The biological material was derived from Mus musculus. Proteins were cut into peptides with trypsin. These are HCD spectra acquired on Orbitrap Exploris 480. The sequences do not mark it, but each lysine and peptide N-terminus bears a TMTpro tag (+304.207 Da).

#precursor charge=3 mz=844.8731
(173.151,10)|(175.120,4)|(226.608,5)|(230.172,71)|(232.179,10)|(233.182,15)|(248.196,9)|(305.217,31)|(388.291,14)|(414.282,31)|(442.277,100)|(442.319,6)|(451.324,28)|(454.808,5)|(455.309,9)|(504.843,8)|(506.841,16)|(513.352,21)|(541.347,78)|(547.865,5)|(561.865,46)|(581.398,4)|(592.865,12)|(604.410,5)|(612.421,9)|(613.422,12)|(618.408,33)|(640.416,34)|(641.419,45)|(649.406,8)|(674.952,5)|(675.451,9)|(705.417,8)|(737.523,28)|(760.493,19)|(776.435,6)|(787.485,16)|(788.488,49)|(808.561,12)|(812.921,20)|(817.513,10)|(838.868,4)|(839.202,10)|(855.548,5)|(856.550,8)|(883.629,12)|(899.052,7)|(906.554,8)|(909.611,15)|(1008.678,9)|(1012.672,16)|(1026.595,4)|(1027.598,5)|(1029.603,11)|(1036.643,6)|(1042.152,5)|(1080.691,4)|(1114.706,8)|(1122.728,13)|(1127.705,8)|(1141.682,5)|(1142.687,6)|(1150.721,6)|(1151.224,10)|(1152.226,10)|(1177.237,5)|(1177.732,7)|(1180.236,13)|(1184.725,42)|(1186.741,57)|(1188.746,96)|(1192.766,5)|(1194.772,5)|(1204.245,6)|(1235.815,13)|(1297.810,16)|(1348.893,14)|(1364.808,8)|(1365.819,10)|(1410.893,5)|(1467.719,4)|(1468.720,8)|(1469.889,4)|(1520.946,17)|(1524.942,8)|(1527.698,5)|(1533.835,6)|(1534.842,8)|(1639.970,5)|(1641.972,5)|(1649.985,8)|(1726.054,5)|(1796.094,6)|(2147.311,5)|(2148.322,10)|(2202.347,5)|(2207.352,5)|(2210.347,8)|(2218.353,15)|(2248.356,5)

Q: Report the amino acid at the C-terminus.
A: K, that is, lysine.

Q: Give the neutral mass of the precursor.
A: Computed: 2531.597 Da. Method: (m/z − 1.00728) × 3.

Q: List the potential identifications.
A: KATVNLLGDEKK - confident

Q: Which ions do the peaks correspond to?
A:
y1 451.324
y2 883.629
y2 2+ 442.319
y3 1012.672
y3 2+ 506.841
y4 1127.705
y5 1184.725
y5 2+ 592.865
y6 1297.810
y6 2+ 649.406
y7 1410.893
y8 1524.942
y11 1796.094
b1 737.523
b2 808.561
b3 909.611
b3 2+ 455.309
b4 1008.678
b4 2+ 504.843
b5 1122.728
b5 2+ 561.865
b6 1235.815
b6 2+ 618.408
b7 1348.893
b7 2+ 674.952
b9 1520.946
b10 1649.985
p-H2O 3+ 838.868
p-NH3 3+ 839.202
whole tag 305.217

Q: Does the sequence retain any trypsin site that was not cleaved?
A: Missed after K1 and K11; count 2.

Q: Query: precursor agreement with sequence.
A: Calc. m/z 844.8670, error +7.2 ppm.